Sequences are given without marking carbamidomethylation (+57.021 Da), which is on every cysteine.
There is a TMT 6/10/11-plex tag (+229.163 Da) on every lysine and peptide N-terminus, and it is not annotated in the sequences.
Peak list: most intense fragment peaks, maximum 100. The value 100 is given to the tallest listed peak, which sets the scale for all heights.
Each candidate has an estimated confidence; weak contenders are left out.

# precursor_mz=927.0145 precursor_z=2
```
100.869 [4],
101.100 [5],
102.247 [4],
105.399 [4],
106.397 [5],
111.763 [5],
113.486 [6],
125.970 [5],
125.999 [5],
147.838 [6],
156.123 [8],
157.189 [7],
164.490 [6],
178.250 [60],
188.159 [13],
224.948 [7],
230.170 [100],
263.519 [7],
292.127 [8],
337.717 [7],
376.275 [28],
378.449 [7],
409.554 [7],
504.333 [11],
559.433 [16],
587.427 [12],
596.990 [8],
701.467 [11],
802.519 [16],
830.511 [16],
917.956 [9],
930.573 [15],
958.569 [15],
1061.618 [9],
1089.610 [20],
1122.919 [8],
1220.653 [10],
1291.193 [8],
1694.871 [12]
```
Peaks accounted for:
whole tag	230.17
y1	376.28
y2	504.33
a1	559.43
b1	587.43
b2	701.47
a3	802.52
b3	830.51
a4	930.57
b4	958.57
a5	1061.62
b5	1089.61
b6	1220.65
Peptide: KNEQMMEQK 99%
Mods: only the fixed ones
Matched intensity: 54%
Backbone bonds with an ion: 8 of 8
From protein: Guanylate-binding protein 1 (GBP1, P32455)
Location: 512-520
Observed mass: 1852.014 Da

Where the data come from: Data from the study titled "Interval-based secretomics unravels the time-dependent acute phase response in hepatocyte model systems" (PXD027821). Origin (species): Homo sapiens. Recorded for this sample: material: secretome (cell culture supernatant). Protease for the digest: trypsin. Acquired on Q Exactive.